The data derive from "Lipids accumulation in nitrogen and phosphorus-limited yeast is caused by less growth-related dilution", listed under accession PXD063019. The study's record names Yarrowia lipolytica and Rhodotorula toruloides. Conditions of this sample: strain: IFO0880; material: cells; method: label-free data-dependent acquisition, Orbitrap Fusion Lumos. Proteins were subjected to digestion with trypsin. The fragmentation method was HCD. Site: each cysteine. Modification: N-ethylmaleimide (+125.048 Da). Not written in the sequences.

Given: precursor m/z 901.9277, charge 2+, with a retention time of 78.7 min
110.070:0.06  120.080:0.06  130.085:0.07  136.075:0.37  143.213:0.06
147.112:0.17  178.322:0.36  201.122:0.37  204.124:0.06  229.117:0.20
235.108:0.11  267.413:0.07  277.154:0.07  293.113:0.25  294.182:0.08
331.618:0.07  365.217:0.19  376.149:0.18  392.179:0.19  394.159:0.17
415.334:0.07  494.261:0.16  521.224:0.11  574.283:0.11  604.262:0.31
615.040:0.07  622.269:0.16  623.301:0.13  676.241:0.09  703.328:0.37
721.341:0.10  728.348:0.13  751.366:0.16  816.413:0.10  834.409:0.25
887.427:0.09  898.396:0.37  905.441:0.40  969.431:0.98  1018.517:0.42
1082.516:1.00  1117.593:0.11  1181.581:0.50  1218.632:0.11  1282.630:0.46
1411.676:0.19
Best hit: DIYETVLAM[+15.9949]QEEAFK
How sure: very high, 99%
Chemical formula: C80H123N17O28S
Error: -2.0 ppm
Matched intensity: 79%
Observed mass: 1801.841 Da
Residues the ladder does not order: D1-I2
Marked peaks:
120.080 Imm-F
130.085 y1-NH3+
136.075 Imm-Y
147.112 y1+
201.122 a2+
229.117 b2+
277.154 y2-NH3+
293.113 int. YE
294.182 y2+
365.217 y3+
376.149 int. YET-H2O
392.179 b3+
394.159 int. YET
494.261 y4+
521.224 b4+
604.262 b5-H2O+
622.269 b5+
623.301 y5+
703.328 b6-H2O+
721.341 b6+
751.366 y6+
816.413 b7-H2O+
898.396 y7+
969.431 y8+
1018.517 y9-CH4SO+
1082.516 y9+
1181.581 y10+
1218.632 y11-CH4SO+
1282.630 y11+
1411.676 y12+